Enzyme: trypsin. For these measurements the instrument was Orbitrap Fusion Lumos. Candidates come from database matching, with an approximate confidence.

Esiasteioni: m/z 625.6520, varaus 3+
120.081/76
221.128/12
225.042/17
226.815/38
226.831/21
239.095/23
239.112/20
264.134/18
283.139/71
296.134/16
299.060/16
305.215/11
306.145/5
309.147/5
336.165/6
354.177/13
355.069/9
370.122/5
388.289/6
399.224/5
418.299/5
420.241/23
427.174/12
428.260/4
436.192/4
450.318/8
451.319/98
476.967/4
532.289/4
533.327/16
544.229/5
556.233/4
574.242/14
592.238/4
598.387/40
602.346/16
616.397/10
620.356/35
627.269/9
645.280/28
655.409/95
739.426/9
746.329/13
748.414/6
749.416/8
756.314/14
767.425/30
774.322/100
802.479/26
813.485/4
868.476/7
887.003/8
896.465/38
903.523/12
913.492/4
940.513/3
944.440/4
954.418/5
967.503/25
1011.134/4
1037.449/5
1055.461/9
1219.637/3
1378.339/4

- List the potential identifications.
  1) THGMFAEPTTFGFK(tmtpro) | 0.99

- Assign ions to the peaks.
  b7 = 774.322, y1 = 451.319, y3 = 655.409, imm(F) = 120.081, y2 = 598.387, b6 = 645.280, y4 = 802.479, b2 = 239.112, b3 = 296.134, b5 = 574.242, b7-H2O = 756.314, a7 = 746.329, b4 = 427.174, y5 = 903.523, intact tag = 305.215, b10-H2O = 1055.461, b6-H2O = 627.269, int TFG = 306.145, b9-H2O = 954.418, b8^2 = 436.192, b5-H2O = 556.233

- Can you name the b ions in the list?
  b2, b3, b4, b5, b6, b7 and b8.